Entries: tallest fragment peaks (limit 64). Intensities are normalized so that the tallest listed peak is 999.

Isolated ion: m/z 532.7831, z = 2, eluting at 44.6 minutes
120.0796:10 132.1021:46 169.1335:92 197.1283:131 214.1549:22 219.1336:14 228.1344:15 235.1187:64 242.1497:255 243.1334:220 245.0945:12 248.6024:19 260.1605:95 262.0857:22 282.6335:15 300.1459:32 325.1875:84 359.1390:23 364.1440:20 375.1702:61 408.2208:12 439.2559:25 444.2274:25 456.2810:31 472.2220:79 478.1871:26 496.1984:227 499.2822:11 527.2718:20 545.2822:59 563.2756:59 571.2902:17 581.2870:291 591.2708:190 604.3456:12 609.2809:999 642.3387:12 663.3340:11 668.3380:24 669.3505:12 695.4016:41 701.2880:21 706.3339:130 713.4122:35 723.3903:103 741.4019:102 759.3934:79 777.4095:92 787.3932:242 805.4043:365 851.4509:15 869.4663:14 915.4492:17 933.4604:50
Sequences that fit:
- HPM(+15.99)NLPVQL 99%
Chemical formula: C47H77N13O13S
Share of listed intensity explained: 87%
Bond coverage: 6 of 8
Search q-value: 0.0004
Precursor neutral mass: 1063.552 Da
Peak assignments: 132.1021 (y1); 169.1335 (internal-PV-CO); 197.1283 (internal-PV); 228.1344 (internal-NL); 235.1187 (b2); 242.1497 (y2-H2O); 243.1334 (y2-NH3); 245.0945 (internal-PM(+15.99)); 248.6024 (b4^2+); 260.1605 (y2); 262.0857 (internal-M(+15.99)N); 325.1875 (internal-NLP); 359.1390 (internal-PM(+15.99)N); 364.1440 (b3-H2O); 375.1702 (internal-M(+15.99)NL); 439.2559 (y4-NH3); 456.2810 (y4); 472.2220 (internal-PM(+15.99)NL); 478.1871 (b4-H2O); 496.1984 (b4); 545.2822 (b5-CH4SO); 581.2870 (a5); 591.2708 (b5-H2O); 609.2809 (b5); 642.3387 (b6-CH4SO); 706.3339 (b6); 741.4019 (b7-CH4SO); 777.4095 (a7); 787.3932 (b7-H2O); 805.4043 (b7); 869.4663 (b8-CH4SO); 915.4492 (b8-H2O); 933.4604 (b8)

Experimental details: The sample material stems from Homo sapiens. Recorded for this sample: strain: C1R.B*35:01; material: B-lymphoblastoid cells; genotype: transfected with HLA-B*35:01; treatment: uninfected; extract: HLA class I peptides immunopurified with W6/32 antibody; fraction: pool 4. Keep in mind that nobody digested this sample with a protease before measuring it. The spectra were recorded on Q Exactive.